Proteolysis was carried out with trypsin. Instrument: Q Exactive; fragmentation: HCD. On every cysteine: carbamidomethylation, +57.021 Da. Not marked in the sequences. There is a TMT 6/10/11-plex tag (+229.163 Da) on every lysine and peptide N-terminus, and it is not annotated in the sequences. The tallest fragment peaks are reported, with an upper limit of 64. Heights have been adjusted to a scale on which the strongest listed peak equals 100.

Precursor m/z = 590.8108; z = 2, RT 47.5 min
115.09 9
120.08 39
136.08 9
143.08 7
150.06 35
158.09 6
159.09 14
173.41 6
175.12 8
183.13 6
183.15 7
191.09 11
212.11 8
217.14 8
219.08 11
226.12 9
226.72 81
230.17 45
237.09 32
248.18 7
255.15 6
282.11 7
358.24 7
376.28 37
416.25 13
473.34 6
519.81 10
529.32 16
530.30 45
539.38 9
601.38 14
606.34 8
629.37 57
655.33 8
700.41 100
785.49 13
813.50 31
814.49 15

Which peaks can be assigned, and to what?
150.06 y1, 159.09 imm. W, 219.08 y2-H2O, 230.17 cleaved tag, 237.09 y2, 416.25 b1, 530.30 b2, 601.38 a3, 629.37 b3, 700.41 b4, 785.49 a5, 813.50 b5, 814.49 b5 M+1

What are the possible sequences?
  WNVALMSM (99%)